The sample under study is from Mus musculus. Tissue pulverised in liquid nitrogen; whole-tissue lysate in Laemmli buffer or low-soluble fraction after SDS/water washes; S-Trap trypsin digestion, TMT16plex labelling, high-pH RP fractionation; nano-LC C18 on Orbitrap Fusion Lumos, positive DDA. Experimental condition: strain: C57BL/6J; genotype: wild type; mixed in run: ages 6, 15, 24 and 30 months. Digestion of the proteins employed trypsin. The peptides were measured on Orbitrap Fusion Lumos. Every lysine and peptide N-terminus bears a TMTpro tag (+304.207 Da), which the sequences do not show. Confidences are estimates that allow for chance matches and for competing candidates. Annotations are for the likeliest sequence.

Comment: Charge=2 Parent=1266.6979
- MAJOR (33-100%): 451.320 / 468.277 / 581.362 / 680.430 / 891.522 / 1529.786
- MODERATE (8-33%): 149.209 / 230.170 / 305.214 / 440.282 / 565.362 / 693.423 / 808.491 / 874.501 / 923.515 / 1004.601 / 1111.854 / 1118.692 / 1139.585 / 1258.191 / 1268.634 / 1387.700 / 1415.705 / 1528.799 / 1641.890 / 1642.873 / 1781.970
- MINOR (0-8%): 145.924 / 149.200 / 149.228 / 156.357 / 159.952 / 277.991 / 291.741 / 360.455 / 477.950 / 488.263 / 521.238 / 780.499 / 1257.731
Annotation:
y6: 891.522
b1: 468.277
b2: 581.362
b3: 680.430
y1: 451.320
y2: 565.362
b9: 1415.705
tag ion: 305.214
b5: 923.515
y7: 1004.601
y4: 693.423
b8: 1268.634
a1: 440.282
b7: 1139.585
a9: 1387.700
b10: 1528.799
precursor-17(2+): 1258.191
b4: 808.491
y6-17: 874.501
a4: 780.499
Candidate sequences:
- YLVQDTDEFILPTGANK, 99%
Chemical formula: C103[13C]14H184N22[15N]4O35; Calculated mass: 2531.3769 Da; Taxon: Mus musculus